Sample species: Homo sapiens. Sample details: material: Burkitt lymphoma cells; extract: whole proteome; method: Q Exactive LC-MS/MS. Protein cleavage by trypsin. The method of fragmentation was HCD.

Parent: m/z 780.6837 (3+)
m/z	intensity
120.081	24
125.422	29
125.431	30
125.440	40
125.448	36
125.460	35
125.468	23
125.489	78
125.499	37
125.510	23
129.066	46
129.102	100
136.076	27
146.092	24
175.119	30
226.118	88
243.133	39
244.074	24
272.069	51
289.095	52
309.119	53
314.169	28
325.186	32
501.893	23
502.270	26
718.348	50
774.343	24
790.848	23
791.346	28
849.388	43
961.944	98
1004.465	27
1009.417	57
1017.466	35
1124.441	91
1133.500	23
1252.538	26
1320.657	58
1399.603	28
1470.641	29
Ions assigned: 120.081 [imm F], 175.119 [y1], 226.118 [internal QP], 272.069 [b2-NH3], 289.095 [b2], 325.186 [internal PQV], 502.270 [y4], 718.348 [y6], 774.343 [precursor-H2O^3], 790.848 [y13-H2O^2], 791.346 [y13-NH3^2], 849.388 [y7], 961.944 [y16^2], 1009.417 [y8], 1017.466 [y17-NH3^2], 1124.441 [y9], 1252.538 [y10], 1399.603 [y11], 1470.641 [y12]
Putative peptide: QC(cam)QPQVQAFKDC(cam)MSEQQAR selected as M+1
Confidence: fairly high, 90%
Molecular formula: C94H151N31O33S3; Share of listed intensity explained: 51%; Protein: Cytochrome c oxidase assembly factor 4 homolog, mitochondrial (COA4, Q9NYJ1); Taxon: Homo sapiens; Measured neutral mass: 2339.029 Da (M+1 peak); Order not fixed by the main ion series: Q1-C2, P4-Q7, S14-E15, Q16-A18